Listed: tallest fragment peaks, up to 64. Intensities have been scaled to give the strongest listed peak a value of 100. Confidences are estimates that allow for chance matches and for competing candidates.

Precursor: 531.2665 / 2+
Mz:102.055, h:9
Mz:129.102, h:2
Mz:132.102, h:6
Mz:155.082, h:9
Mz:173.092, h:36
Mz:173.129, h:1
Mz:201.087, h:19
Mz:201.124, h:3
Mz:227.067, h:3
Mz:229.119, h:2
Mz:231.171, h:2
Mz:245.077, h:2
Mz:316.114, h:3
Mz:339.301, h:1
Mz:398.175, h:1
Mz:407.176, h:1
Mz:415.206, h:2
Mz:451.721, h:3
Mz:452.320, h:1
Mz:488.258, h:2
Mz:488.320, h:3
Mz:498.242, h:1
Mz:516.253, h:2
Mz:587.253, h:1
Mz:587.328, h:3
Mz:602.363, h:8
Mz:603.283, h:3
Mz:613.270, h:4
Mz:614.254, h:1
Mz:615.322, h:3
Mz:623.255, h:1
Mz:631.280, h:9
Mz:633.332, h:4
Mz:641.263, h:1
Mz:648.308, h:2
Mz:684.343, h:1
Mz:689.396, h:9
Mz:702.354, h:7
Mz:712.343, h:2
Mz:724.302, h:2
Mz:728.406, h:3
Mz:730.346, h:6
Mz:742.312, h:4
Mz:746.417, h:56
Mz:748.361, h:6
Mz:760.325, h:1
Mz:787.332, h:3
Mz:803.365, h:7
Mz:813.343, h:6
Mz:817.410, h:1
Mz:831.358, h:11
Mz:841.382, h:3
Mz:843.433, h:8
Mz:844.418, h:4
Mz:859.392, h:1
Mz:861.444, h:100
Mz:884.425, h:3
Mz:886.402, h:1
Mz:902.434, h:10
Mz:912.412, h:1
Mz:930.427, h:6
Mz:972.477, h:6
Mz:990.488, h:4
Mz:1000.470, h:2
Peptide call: AEDGSNRTVI - 0.99
Modified residues: none | Calculated mass: 1060.5149 Da | Error: +3.3 ppm | Intensity explained: 77% | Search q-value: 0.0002 | Species: Homo sapiens
Peak annotations: 102.055 (immonium E); 132.102 (y1); 173.092 (a2); 173.129 (internal TV-CO); 201.087 (b2); 201.124 (internal TV); 227.067 (internal ED-H2O); 231.171 (y2); 245.077 (internal ED); 316.114 (b3); 407.176 (b8-H2O(2+)); 415.206 (internal GSNR); 488.320 (y4); 602.363 (y5); 689.396 (y6); 728.406 (y7-H2O); 746.417 (y7); 803.365 (a8); 813.343 (b8-H2O); 831.358 (b8); 843.433 (y8-H2O); 844.418 (y8-NH3); 861.444 (y8); 902.434 (a9); 912.412 (b9-H2O); 930.427 (b9); 972.477 (y9-H2O); 990.488 (y9)

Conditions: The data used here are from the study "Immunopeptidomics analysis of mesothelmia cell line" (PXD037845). Taxon: Homo sapiens. Take into account that no protease digestion was applied to these peptides. Mass spectrometer used: Orbitrap Fusion.